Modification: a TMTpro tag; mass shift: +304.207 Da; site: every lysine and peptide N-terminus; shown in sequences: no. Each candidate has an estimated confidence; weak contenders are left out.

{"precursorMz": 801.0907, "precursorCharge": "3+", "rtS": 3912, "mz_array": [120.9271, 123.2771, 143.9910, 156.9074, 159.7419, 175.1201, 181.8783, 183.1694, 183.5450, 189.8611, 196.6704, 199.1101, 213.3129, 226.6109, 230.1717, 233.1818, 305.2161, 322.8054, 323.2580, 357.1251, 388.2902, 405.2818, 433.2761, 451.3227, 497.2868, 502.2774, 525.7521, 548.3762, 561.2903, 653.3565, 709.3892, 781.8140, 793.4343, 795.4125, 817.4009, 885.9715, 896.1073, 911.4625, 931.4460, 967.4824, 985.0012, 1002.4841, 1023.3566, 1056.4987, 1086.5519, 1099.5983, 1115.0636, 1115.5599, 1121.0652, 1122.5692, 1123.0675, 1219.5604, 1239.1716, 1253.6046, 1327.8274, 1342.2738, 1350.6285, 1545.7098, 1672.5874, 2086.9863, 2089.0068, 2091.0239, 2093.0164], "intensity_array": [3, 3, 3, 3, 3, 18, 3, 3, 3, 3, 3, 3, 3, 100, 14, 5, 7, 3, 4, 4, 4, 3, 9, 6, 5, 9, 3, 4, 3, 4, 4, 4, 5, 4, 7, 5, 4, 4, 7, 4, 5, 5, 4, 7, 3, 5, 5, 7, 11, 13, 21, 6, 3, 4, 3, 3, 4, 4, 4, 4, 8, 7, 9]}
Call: QFEEEKANWEAQQR
How sure: very strong
Modifications: only the fixed ones | Elemental formula: C93[13C]14H163N25[15N]4O33 | Monoisotopic mass: 2400.2319 Da | Precursor mass error: +7.6 ppm | Bonds covered: 10 of 13 | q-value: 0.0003 | Precursor neutral mass: 2400.250 Da | Residues the ladder does not order: A11-Q13
Fragment ions: 175.1201 y1, 305.2161 intact tag, 405.2818 a1, 433.2761 b1, 502.2774 y4, 709.3892 b3, 795.4125 precursor-NH3^3+, 817.4009 y6, 885.9715 b9^2+, 911.4625 y12^2+, 931.4460 y7, 967.4824 b5, 985.0012 y13^2+, 1002.4841 y8

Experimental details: Source organism: Mus musculus. The study examines how protein solubility changes in mouse neocortex during aging, profiling the insoluble proteome (insolubilome) as a readout of proteostasis. Neocortex tissue fractions from mice of different ages were labelled with 18-plex TMT, pooled and fractionated, so every run contains all conditions. Sample conditions: run type: fraction series; material: neocortex; fraction: basic pH fraction 54. Proteolytic enzyme: trypsin. Acquisition details: instrument Orbitrap Exploris 480, fragmentation HCD.